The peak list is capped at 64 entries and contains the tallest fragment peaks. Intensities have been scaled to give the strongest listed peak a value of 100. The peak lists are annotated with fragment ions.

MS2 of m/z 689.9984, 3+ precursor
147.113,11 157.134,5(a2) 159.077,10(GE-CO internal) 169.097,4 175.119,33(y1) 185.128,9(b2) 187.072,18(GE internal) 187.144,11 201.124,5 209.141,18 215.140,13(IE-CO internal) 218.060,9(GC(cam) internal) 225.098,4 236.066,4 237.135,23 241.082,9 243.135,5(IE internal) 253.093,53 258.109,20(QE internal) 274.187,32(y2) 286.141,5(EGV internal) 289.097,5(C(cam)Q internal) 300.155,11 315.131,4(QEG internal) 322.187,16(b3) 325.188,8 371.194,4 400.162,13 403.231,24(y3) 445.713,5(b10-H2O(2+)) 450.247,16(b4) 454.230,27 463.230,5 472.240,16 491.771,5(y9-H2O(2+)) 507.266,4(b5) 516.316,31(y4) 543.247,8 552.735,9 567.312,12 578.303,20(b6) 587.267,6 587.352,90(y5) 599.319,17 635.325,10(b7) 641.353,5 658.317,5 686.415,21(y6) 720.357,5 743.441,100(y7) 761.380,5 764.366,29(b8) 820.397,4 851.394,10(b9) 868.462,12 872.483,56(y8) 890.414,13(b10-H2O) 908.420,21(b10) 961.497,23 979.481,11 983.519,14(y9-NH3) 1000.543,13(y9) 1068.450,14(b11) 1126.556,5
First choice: ALHQGAGESGC(cam)QEGVAIEVR, probability 0.99
Monoisotopic mass: 2066.9804 Da | Share of listed intensity explained: 66% | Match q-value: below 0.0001 | Species: Myxococcus xanthus | Observed mass: 2066.973 Da | Order not shown by the fragments: A1-L2

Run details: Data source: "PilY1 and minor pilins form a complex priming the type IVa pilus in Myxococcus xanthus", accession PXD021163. The sample originates from Myxococcus xanthus DK 1622. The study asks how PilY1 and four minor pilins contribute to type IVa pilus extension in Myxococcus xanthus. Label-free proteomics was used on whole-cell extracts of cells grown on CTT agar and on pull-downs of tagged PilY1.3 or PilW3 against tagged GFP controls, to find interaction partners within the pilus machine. Conditions of this sample: strain: DK1622 derivative. Proteolysis: trypsin. The instrument was Q Exactive.